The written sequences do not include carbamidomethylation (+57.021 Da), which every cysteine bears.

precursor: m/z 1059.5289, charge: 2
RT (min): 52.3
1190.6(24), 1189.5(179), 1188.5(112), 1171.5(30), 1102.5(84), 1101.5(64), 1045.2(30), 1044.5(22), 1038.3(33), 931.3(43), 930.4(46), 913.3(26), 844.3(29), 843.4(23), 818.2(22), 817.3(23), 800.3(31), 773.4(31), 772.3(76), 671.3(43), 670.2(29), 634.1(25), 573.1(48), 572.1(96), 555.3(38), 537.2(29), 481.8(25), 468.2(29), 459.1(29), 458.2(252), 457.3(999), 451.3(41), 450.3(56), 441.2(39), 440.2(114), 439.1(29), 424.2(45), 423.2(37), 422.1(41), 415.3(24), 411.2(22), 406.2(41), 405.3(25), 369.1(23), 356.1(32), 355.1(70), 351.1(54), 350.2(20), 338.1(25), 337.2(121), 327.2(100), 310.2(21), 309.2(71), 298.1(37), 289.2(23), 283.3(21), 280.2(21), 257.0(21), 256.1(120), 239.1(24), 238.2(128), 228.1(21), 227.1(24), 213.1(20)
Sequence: GPTVLSDFLSGNSATVDPANR
Conf.: almost certain, 99%
Calculated monoisotopic mass: 2117.0389 Da; Precursor mass error: +2.0 ppm; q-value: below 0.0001; Protein match: Trifunctional nucleotide phosphoesterase protein YfkN (yfkN, O34313); Location: 746-766; Observed mass: 2117.043 Da; Stretches of unproven order: G1-T3, L9-S10, N12-S13, P18-A19, N20-R21
Peak annotations: y2 at 289.2 | y4 at 457.3 | y5 at 572.1 | y6 at 671.3 | y7 at 772.3 | y8 at 843.4 | y10 at 1044.5 | y11 at 1101.5 | b3 at 256.1 | b4 at 355.1 | b5 at 468.2 | b6 at 555.3 | b7 at 670.2 | b8 at 817.3 | y4-18 at 439.1 | y9-17 at 913.3 | b3-18 at 238.2 | b4-18 at 337.2 | b5-18 at 450.3 | b6-18 at 537.2 | a4 at 327.2 | a5 or y4-17 at 440.2 | y12 or b12 at 1188.5 | y4+i at 458.2 | y5+i at 573.1 | y7+i at 773.4

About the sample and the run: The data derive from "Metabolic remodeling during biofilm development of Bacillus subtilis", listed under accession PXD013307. The analysed material came from Bacillus subtilis subsp. subtilis NCIB 3610 = ATCC 6051 = DSM 10. Experimental condition: strain: NCIB 3610; material: pellicle biofilm cells; time: 28 h. The peptides come from proteins digested with trypsin. Which fragmentation method? HCD. MS2 resolution: low (0.5 m/z tolerance).